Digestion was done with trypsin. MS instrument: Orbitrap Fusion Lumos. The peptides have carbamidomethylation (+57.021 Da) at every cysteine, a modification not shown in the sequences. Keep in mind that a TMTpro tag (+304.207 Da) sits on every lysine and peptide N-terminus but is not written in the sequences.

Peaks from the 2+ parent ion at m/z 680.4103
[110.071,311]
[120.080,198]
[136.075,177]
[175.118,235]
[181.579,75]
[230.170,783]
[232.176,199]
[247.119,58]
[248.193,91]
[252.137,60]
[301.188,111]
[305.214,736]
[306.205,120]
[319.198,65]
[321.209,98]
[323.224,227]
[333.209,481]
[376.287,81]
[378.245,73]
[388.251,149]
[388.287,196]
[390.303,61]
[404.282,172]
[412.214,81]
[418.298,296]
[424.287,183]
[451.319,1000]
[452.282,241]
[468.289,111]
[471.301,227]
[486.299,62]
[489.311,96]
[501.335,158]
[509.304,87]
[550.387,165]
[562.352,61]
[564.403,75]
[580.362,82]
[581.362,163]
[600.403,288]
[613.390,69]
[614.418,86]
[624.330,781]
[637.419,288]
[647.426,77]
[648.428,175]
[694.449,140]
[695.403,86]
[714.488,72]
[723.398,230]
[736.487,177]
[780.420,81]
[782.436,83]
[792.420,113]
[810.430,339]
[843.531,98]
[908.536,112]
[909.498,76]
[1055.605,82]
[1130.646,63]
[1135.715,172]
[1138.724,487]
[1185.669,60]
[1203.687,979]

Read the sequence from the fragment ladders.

With m/z 680.4103 and charge 2+, the precursor has a neutral mass of 1358.806 Da.

The y ladder begins at 19.018 (water plus a proton) and is read from the C-terminus:
y1 451.319: +432.301 = K(+304.21)
y2 550.387: +99.068 = V
y3 637.419: +87.032 = S
y4 736.487: +99.068 = V
y6 908.536: +172.049 = perhaps D + G (order unknown)
What is left from the last y ion to MH+: 451.28 = F with the terminal +304.21

We read the b series from the N-terminus, starting from a proton (1.007):
b1 452.282: +451.275 = F with the terminal +304.21
b2 509.304: +57.022 = G
b3 624.330: +115.026 = D
b4 723.398: +99.068 = V
b5 810.430: +87.032 = S
b6 909.498: +99.068 = V
Gap from the last b ion to MH+ - H2O: 432.30 = K(+304.21)

Match = FGDVSVK, mass (calc.) = 1358.805 Da.

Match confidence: secure
Matched peaks: 451.32 -> y1, 624.33 -> b3, 305.21 -> intact tag, 810.43 -> b5, 637.42 -> y3, 452.28 -> b1, 723.40 -> b4, 120.08 -> imm F, 424.29 -> a1, 736.49 -> y4, 550.39 -> y2, 792.42 -> b5-18, 908.54 -> y6, 509.30 -> b2, 695.40 -> a4, 782.44 -> a5, 909.50 -> b6